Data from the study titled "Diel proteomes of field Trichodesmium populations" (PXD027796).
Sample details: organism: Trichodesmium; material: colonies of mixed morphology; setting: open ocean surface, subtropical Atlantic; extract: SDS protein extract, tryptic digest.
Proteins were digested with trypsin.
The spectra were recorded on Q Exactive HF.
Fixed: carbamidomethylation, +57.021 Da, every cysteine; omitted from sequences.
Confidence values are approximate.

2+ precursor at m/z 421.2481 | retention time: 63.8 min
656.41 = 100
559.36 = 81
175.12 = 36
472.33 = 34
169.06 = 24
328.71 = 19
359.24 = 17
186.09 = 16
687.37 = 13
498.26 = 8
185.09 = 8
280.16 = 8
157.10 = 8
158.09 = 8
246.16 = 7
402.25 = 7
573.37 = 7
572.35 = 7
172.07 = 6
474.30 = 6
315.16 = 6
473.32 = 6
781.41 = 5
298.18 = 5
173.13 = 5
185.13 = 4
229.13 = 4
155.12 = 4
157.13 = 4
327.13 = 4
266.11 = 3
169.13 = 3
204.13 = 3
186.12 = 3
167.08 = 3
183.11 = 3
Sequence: ANPSLLAR 99%
Modifications: none | Chemical formula: C36H64N12O11 | Matched intensity: 80% | Cleavages seen: 6 of 7 | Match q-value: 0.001 | Order not shown by the fragments: A1-N2
Fragment assignments: y6 656.41; y5 559.36; y1 175.12; y4 472.33; b2-NH3 169.06; y6++ 328.71; y3 359.24; b2 186.09; int(PS) 185.09; int(PSL-H2O) 280.16; int(PS-CO) 157.10; a2 158.09; y2 246.16; int(PSL) 298.18; int(LA) 185.13; y2-NH3 229.13; int(LA-CO) 157.13; b3-NH3 266.11; int(PS-H2O) 167.08